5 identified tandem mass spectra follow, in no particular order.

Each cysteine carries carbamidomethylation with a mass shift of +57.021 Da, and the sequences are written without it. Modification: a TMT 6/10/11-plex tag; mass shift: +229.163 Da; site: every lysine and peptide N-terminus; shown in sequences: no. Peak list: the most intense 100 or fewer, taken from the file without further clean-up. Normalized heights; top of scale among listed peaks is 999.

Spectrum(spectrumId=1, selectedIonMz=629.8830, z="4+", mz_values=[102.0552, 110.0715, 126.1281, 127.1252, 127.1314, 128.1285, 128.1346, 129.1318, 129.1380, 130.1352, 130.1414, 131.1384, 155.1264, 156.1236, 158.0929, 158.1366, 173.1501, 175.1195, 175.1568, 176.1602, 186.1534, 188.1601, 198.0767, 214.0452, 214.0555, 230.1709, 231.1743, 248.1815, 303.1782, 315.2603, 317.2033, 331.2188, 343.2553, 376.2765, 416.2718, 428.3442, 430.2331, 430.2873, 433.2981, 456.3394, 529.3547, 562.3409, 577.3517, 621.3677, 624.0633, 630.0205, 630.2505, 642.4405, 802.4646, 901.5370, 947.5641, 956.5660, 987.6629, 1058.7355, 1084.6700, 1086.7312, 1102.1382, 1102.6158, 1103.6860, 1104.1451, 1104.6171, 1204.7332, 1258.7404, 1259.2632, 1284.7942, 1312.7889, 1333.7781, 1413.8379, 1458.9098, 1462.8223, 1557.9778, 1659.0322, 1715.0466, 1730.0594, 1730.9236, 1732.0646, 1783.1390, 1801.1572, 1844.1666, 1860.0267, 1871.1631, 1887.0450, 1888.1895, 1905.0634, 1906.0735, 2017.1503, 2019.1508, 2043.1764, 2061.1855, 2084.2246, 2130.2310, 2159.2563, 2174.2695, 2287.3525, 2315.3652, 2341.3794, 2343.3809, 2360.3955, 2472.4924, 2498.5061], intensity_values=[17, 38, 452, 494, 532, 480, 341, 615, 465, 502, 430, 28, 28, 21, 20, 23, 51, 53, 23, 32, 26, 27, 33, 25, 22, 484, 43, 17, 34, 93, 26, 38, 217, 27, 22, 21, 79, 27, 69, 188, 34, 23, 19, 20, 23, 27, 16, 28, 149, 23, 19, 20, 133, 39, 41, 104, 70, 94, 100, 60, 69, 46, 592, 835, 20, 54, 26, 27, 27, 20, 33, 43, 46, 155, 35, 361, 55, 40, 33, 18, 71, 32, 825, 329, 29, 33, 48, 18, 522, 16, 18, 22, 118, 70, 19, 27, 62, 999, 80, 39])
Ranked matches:
1. IIPGSKEETPSKEGK, 0.99
Labelled peaks: 102.06 [E immonium], 126.13 [reporter], 127.13 [reporter], 127.13 [reporter], 128.13 [reporter], 128.13 [reporter], 129.13 [reporter], 129.14 [reporter], 130.14 [reporter], 130.14 [reporter], 131.14 [reporter], 230.17 [tag ion], 231.17 [tag ion iso1], 315.26 [a(1)+], 343.26 [b(1)+], 376.28 [y(1)+], 416.27 [y(2)-NH3+], 428.34 [a(2)+], 433.30 [y(2)+], 456.34 [b(2)+], 562.34 [y(3)+], 901.54 [y(10)-H2O++], 1103.69 [y(6)+], 1204.73 [y(7)+], 1284.79 [a(8)+], 1312.79 [b(8)+], 1333.78 [y(8)+], 1413.84 [b(9)+], 1462.82 [y(9)+], 2043.18 [y(13)-H2O+], 2061.19 [y(13)+], 2084.22 [b(13)+], 2174.27 [y(14)+]

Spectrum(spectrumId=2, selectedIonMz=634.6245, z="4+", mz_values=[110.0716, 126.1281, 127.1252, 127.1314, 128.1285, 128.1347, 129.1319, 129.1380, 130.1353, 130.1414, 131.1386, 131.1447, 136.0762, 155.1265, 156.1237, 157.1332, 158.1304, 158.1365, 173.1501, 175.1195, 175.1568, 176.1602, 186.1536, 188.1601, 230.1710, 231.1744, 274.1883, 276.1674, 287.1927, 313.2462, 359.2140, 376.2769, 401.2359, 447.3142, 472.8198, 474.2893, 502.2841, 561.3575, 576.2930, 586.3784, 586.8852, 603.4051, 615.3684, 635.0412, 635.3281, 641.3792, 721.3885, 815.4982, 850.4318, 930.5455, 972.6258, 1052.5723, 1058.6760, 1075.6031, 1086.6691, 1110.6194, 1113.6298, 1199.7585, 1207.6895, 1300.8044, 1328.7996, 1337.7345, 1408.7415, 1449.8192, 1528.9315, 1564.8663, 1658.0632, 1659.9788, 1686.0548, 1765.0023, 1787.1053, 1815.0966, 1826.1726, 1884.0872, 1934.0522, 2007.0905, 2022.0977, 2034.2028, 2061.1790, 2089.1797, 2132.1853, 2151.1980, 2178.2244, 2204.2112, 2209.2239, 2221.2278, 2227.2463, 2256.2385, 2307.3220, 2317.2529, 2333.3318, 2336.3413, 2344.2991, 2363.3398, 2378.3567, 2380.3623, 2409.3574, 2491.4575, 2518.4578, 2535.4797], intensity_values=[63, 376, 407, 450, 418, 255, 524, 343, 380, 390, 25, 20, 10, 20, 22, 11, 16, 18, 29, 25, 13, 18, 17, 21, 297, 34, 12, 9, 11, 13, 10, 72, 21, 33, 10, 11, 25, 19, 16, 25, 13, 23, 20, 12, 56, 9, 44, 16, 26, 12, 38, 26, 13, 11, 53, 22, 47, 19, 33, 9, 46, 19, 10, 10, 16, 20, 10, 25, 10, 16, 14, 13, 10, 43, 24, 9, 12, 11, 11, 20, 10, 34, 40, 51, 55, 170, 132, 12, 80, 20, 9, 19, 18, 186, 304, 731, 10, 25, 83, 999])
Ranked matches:
1. GNTLKNIEKECNAK, 0.90
Labelled peaks: 126.13 [reporter], 127.13 [reporter], 127.13 [reporter], 128.13 [reporter], 128.13 [reporter], 129.13 [reporter], 129.14 [reporter], 130.14 [reporter], 130.14 [reporter], 131.14 [reporter], 131.14 [reporter], 230.17 [tag ion], 231.17 [tag ion iso1], 287.19 [b(1)+], 376.28 [y(1)+], 401.24 [b(2)+], 447.31 [y(2)+], 474.29 [a(3)+], 502.28 [b(3)+], 561.36 [y(3)+], 615.37 [b(4)+], 721.39 [y(4)+], 850.43 [y(5)+], 972.63 [b(5)+], 1058.68 [a(6)+], 1086.67 [b(6)+], 1199.76 [b(7)+], 1207.69 [y(6)+], 1300.80 [a(8)+], 1328.80 [b(8)+], 1449.82 [y(8)+], 1658.06 [a(9)+], 1686.05 [b(9)+], 1787.11 [a(10)+], 1815.10 [b(10)+], 2034.20 [y(11)+], 2061.18 [a(12)+], 2089.18 [b(12)+], 2535.48 [parent+]

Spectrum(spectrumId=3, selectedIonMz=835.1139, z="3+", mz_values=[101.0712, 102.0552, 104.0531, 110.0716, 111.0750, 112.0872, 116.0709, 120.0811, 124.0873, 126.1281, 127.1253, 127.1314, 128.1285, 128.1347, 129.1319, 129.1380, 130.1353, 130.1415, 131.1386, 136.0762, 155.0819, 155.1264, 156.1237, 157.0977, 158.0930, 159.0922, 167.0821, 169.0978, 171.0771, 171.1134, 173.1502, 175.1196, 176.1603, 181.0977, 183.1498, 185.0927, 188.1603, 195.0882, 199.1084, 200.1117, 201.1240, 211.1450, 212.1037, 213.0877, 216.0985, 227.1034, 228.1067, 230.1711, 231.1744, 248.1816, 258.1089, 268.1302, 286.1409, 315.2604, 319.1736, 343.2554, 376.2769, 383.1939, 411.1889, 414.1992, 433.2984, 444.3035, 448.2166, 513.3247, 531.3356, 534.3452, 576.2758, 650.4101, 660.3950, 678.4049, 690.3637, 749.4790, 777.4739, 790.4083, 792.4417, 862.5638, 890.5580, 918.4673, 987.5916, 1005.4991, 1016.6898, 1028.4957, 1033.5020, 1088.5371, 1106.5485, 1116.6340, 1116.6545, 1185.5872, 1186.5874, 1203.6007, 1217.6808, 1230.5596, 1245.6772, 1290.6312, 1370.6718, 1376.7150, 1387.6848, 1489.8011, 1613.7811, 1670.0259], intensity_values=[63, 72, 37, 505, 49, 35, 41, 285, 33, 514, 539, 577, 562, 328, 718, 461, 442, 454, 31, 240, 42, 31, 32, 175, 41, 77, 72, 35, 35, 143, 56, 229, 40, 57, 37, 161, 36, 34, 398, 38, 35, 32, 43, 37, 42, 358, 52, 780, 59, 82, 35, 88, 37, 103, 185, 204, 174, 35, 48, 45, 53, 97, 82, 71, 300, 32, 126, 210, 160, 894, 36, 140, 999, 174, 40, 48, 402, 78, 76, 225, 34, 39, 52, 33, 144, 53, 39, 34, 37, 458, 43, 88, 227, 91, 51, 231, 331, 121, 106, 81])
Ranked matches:
1. ITSFVIPEPSPTSQTIQEGSR, 0.99
Labelled peaks: 101.07 [Q immonium], 102.06 [E immonium], 112.09 [R-NH3 immonium], 120.08 [F immonium], 126.13 [reporter], 127.13 [reporter], 127.13 [reporter], 128.13 [reporter], 128.13 [reporter], 129.13 [reporter], 129.14 [reporter], 130.14 [reporter], 130.14 [reporter], 131.14 [reporter], 157.10 [internal-PS-CO], 158.09 [y(1)-NH3+], 167.08 [internal-PS-H2O], 171.11 [internal-PT-CO], 175.12 [y(1)+], 181.10 [internal-PT-H2O], 183.15 [internal-IP-CO], 185.09 [internal-PS], 199.11 [internal-PT], 200.11 [internal-PT iso1], 211.15 [internal-IP], 216.10 [y(4)-NH3++], 227.10 [internal-PE], 228.11 [internal-PE iso1], 230.17 [tag ion], 231.17 [tag ion iso1], 258.11 [internal-QE], 268.13 [internal-SPT-H2O], 286.14 [internal-SPT], 315.26 [a(1)+], 319.17 [y(3)+], 343.26 [b(1)+], 383.19 [internal-PSPT], 411.19 [internal-PEPS], 414.20 [internal-PTSQ], 444.30 [b(2)+], 448.22 [y(4)+], 513.32 [b(3)-H2O+], 531.34 [b(3)+], 576.28 [y(5)+], 650.41 [a(4)+], 660.40 [b(4)-H2O+], 678.40 [b(4)+], 749.48 [a(5)+], 777.47 [b(5)+], 790.41 [y(7)+], 862.56 [a(6)+], 890.56 [b(6)+], 918.47 [y(8)+], 1005.50 [y(9)+], 1088.54 [y(10)-H2O+], 1106.55 [y(10)+], 1116.65 [b(8)+], 1185.59 [y(11)-H2O+], 1186.59 [y(11)-H2O+ iso1], 1203.60 [y(11)+], 1290.63 [y(12)+], 1370.67 [y(13)-NH3+], 1387.68 [y(13)+], 1613.78 [y(15)+]

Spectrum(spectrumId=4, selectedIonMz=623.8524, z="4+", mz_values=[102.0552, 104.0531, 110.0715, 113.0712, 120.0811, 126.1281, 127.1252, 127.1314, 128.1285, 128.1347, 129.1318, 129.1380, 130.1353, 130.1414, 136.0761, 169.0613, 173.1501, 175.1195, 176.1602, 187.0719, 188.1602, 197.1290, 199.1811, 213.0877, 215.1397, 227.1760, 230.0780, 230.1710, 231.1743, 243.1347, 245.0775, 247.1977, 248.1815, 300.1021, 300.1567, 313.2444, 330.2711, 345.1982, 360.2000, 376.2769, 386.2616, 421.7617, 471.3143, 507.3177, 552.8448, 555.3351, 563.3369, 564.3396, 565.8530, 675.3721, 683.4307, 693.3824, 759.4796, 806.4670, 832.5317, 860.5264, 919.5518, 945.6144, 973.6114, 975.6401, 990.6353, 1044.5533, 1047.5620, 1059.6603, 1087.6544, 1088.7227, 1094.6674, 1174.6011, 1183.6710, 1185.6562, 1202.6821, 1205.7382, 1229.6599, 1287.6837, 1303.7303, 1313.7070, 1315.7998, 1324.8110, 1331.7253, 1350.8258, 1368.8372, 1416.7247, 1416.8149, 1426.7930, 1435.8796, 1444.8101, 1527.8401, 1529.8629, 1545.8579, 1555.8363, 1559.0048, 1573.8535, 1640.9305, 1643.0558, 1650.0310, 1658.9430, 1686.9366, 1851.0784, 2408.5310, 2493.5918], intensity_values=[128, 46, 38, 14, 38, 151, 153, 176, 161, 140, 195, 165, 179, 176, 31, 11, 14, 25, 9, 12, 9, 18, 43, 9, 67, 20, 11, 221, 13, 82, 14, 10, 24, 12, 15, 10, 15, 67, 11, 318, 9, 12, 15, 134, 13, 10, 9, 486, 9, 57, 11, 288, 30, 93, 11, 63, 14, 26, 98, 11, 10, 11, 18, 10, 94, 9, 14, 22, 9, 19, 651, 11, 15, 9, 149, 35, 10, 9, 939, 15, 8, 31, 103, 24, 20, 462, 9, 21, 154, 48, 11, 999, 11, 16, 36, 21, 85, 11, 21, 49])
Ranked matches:
1. DGKTLNDELEIIEGMK, 0.99
Labelled peaks: 102.06 [E immonium], 104.05 [M immonium], 126.13 [reporter], 127.13 [reporter], 127.13 [reporter], 128.13 [reporter], 128.13 [reporter], 129.13 [reporter], 129.14 [reporter], 130.14 [reporter], 130.14 [reporter], 169.06 [internal-EG-H2O], 187.07 [internal-EG], 197.13 [internal-TL-H2O], 199.18 [internal-II-CO], 215.14 [internal-TL], 227.18 [internal-II], 230.08 [internal-ND], 230.17 [tag ion], 231.17 [tag ion iso1], 243.13 [internal-EL], 245.08 [internal-DE], 300.16 [internal-IEG], 345.20 [b(1)+], 376.28 [y(1)+], 421.76 [b(4)-H2O++], 507.32 [y(2)+], 564.34 [y(3)+], 675.37 [y(4)-H2O+], 693.38 [y(4)+], 759.48 [b(3)+], 806.47 [y(5)+], 832.53 [a(4)+], 860.53 [b(4)+], 919.55 [y(6)+], 945.61 [a(5)+], 973.61 [b(5)+], 1059.66 [a(6)+], 1087.65 [b(6)+], 1185.66 [b(7)-NH3+], 1202.68 [b(7)+], 1303.73 [a(8)+], 1313.71 [b(8)-H2O+], 1331.73 [b(8)+], 1416.81 [a(9)+], 1426.79 [b(9)-H2O+], 1444.81 [b(9)+], 1545.86 [a(10)+], 1555.84 [b(10)-H2O+], 1573.85 [b(10)+], 1658.94 [a(11)+], 1686.94 [b(11)+]

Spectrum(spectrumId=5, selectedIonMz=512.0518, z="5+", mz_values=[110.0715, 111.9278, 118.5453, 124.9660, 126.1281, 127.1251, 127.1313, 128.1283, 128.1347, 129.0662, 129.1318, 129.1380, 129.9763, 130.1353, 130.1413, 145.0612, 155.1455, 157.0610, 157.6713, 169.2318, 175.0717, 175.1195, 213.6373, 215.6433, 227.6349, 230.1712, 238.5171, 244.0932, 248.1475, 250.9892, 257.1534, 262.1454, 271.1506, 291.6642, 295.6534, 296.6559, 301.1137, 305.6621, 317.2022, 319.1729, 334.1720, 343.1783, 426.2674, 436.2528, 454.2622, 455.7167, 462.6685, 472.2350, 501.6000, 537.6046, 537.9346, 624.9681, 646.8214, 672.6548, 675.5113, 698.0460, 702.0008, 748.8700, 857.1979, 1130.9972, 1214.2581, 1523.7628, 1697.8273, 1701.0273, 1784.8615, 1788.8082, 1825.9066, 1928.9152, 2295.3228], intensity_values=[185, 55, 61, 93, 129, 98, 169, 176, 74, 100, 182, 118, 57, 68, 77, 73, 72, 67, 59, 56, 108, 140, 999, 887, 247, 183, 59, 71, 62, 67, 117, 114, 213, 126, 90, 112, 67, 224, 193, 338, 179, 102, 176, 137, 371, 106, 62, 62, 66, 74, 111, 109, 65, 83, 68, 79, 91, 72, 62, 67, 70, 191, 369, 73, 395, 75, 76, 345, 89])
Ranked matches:
1. SHSSGSSSSSSSEAKDRDSGR, 0.99
Labelled peaks: 110.07 [H immonium], 126.13 [reporter], 127.13 [reporter], 127.13 [reporter], 128.13 [reporter], 128.13 [reporter], 129.13 [reporter], 129.14 [reporter], 130.14 [reporter], 130.14 [reporter], 145.06 [internal-SG], 157.06 [internal-SS-H2O], 175.07 [internal-SS], 175.12 [y(1)+], 227.63 [b(2)++], 230.17 [tag ion], 262.15 [b(3)-H2O++], 271.15 [b(3)++], 295.65 [y(5)++], 305.66 [b(4)-H2O++], 317.20 [b(1)+], 319.17 [y(3)+], 334.17 [b(5)-H2O++], 343.18 [b(5)++], 426.27 [a(2)+], 436.25 [b(2)-H2O+], 454.26 [b(2)+], 537.60 [y(13)+++], 537.93 [y(13)+++ iso1], 672.65 [y(18)+++], 1523.76 [y(12)+], 1697.83 [y(14)+], 1784.86 [y(15)+], 1928.92 [y(17)+]

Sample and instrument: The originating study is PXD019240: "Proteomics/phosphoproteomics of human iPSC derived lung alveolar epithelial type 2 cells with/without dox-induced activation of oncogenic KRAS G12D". The sample derives from Homo sapiens. Proteolysis was carried out with trypsin. Recorded on Q Exactive HF-X. These are deconvoluted peaks, so an ion of higher charge, the precursor included, can appear at its 1+ m/z.